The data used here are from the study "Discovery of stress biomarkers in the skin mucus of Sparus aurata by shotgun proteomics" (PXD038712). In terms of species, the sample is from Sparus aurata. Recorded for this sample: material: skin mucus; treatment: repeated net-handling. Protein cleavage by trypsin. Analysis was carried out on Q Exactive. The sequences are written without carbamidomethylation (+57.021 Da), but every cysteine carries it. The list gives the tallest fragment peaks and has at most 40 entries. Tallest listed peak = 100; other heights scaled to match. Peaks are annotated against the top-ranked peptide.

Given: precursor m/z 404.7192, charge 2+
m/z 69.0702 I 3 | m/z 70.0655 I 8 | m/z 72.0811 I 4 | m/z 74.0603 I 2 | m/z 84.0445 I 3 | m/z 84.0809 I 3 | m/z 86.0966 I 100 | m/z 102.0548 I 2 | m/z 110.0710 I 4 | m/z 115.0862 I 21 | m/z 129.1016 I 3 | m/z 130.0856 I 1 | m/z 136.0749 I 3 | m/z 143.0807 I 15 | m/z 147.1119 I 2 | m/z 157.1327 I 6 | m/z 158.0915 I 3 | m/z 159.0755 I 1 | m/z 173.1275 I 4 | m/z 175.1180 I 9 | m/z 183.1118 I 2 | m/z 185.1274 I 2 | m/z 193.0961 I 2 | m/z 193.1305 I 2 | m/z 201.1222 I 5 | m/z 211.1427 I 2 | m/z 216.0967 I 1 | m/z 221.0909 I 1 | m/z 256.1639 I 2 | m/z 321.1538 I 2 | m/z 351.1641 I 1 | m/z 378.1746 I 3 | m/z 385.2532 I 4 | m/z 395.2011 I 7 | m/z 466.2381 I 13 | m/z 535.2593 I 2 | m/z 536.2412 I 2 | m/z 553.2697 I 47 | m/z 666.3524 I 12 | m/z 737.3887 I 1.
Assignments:
y1 175.1180
y3 395.2011
y4 466.2381
y5 553.2697
y6 666.3524
y7 737.3887
b2 143.0807
b3 256.1639
y1-NH3 158.0915
y2-NH3 321.1538
y3-NH3 378.1746
y5-H2O 535.2593
y5-NH3 536.2412
a2 115.0862
int AI-CO 157.1327
int SA 159.0755
int IS-CO 173.1275
int IS-H2O 183.1118
int AI 185.1274
int GY-CO 193.0961
int IS 201.1222
int SAG 216.0967
int GY 221.0909
immonium L/I 86.0966
immonium Y 136.0749
Peptide matches:
1. AAISAGYR	99%
Mods: none; Chemical formula: C35H57N11O11; Precursor mass error: -0.1 ppm; Share of listed intensity explained: 86%; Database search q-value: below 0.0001; Protein match: aldose reductase (AKR1B1, A0A671YI04); Residues: 50-57; Observed mass: 807.424 Da; Stretches of unproven order: G6-Y7